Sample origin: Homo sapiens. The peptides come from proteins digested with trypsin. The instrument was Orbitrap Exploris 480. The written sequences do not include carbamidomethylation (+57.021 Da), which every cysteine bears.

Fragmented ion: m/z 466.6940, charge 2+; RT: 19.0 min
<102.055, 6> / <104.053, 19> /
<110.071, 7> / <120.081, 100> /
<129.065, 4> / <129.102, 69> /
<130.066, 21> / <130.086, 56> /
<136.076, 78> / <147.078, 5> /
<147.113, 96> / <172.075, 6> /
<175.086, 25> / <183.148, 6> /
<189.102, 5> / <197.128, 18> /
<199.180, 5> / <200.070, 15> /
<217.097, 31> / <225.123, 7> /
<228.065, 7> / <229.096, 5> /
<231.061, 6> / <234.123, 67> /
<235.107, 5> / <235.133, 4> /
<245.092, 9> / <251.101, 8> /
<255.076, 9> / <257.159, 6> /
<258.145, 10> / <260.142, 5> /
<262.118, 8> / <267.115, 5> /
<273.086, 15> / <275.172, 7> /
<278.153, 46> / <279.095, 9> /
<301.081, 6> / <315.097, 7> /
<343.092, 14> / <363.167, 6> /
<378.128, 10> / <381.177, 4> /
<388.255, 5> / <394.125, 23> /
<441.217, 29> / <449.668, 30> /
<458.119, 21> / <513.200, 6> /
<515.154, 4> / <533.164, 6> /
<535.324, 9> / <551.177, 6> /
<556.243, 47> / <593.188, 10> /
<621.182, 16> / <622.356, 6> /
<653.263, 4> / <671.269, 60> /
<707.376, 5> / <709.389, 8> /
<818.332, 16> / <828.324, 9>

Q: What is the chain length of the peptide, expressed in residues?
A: Residue count: 7.

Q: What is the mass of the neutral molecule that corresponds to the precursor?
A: By the relation M = (m/z − 1.00728) × 2, M is 931.373 Da.

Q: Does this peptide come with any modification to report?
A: No reportable modification.

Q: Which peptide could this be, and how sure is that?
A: NFDDYMK (prob. 0.99)

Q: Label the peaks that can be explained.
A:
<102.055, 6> ? / <104.053, 19> imm(M) /
<110.071, 7> ? / <120.081, 100> imm(F) /
<129.065, 4> ? / <129.102, 69> y1-H2O /
<130.066, 21> ? / <130.086, 56> y1-NH3 /
<136.076, 78> imm(Y) / <147.078, 5> ? /
<147.113, 96> y1 / <172.075, 6> ? /
<175.086, 25> ? / <183.148, 6> ? /
<189.102, 5> ? / <197.128, 18> ? /
<199.180, 5> ? / <200.070, 15> ? /
<217.097, 31> ? / <225.123, 7> ? /
<228.065, 7> ? / <229.096, 5> ? /
<231.061, 6> internal-DD / <234.123, 67> a2 /
<235.107, 5> ? / <235.133, 4> ? /
<245.092, 9> b2-NH3 / <251.101, 8> internal-DY-CO /
<255.076, 9> ? / <257.159, 6> ? /
<258.145, 10> ? / <260.142, 5> y2-H2O /
<262.118, 8> b2 / <267.115, 5> ? /
<273.086, 15> ? / <275.172, 7> ? /
<278.153, 46> y2 / <279.095, 9> internal-DY /
<301.081, 6> ? / <315.097, 7> ? /
<343.092, 14> ? / <363.167, 6> ? /
<378.128, 10> internal-FDD / <381.177, 4> ? /
<388.255, 5> ? / <394.125, 23> internal-DDY /
<441.217, 29> y3 / <449.668, 30> ? /
<458.119, 21> ? / <513.200, 6> ? /
<515.154, 4> ? / <533.164, 6> ? /
<535.324, 9> ? / <551.177, 6> ? /
<556.243, 47> y4 / <593.188, 10> ? /
<621.182, 16> ? / <622.356, 6> ? /
<653.263, 4> y5-H2O / <671.269, 60> y5 /
<707.376, 5> ? / <709.389, 8> ? /
<818.332, 16> y6 / <828.324, 9> ?

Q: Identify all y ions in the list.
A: y1, y2, y3, y4, y5 and y6.

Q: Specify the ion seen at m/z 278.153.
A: The ion observed at m/z 278.153 is y2. It represents the last 2 residues (MK), charge 1+.

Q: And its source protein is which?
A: Fatty acid-binding protein, heart (FABP3, P05413), residues 16 to 22; it is shared, with other genes numbering 2.

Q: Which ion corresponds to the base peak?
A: The signal at m/z 120.081 is annotated imm(F): the immonium ion of phenylalanine.